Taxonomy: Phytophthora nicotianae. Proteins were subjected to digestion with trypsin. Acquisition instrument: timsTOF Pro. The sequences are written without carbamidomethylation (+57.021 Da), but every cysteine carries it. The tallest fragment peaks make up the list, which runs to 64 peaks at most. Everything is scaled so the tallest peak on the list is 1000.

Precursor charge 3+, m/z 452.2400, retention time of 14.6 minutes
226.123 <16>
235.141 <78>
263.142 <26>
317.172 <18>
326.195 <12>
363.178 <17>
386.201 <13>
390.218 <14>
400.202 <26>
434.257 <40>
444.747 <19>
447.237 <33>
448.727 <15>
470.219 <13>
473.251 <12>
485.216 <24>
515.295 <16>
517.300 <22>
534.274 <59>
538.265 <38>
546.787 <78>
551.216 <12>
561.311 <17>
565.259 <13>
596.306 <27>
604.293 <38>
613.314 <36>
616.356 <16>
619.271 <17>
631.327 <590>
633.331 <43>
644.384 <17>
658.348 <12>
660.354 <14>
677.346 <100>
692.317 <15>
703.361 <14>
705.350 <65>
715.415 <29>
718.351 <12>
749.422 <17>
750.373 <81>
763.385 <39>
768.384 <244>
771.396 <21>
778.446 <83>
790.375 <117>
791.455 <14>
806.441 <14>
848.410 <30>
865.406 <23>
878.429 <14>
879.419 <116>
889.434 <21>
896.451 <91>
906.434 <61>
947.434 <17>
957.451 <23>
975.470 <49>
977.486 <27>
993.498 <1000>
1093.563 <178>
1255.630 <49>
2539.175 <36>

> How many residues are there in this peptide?
It contains 12 residues.

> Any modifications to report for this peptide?
No modification to report.

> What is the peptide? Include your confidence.
VYVPQHPSGWGK
Conf.: 0.99

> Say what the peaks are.
internal PQ (226.123), b2 (263.142), y3 (390.218), y4 (447.237), y8 2+ (448.727), internal PSGWG (485.216), y5 (534.274), y10 2+ (546.787), internal PQHPSG (604.293), y6-H2O (613.314), y6 (631.327), y7-H2O (750.373), y7 (768.384), y8-H2O (878.429), y8-NH3 (879.419), y8 (896.451), y9 (993.498), y11 (1255.630)

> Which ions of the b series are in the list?
b2.

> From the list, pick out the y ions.
y3, y4, y5, y6, y7, y8, y9, y10 and y11.